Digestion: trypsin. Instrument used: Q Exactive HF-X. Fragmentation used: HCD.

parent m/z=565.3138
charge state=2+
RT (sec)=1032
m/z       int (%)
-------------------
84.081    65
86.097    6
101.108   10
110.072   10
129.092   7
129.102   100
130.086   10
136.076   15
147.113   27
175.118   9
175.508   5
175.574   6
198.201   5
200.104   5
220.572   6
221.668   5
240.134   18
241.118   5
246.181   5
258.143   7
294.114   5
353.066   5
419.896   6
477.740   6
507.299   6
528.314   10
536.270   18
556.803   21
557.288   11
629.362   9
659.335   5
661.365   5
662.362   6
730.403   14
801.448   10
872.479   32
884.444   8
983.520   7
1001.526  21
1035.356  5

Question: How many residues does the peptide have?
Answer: Length: 11 residues.

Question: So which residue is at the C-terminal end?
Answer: Lysine, i.e. K.

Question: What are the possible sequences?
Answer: KEAATTGPQVK
How sure: very strong, 99%

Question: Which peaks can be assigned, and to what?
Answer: y1 at 147.11 | y2 at 246.18 | y5 at 528.31 | y6 at 629.36 | y7 at 730.40 | y8 at 801.45 | y9 at 872.48 | y10 at 1001.53 | b2 at 258.14 | b7 at 659.34 | b9 at 884.44 | b10 at 983.52 | y1-H2O at 129.10 | y1-NH3 at 130.09 | b2-H2O at 240.13 | b2-NH3 at 241.12 | a1 at 101.11 | parent-NH3++ at 556.80 | K-NH3 immonium at 84.08

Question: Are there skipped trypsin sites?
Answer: Number missed: 1, directly after K1.

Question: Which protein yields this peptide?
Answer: Zinc finger CCCH domain-containing protein 18 (ZC3H18, Q86VM9), residues 500 to 510.

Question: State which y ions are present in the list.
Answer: y1, y2, y5, y6, y7, y8, y9 and y10.

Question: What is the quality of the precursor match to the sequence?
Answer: Since the calculated m/z is 565.3142, the error works out to -0.7 ppm.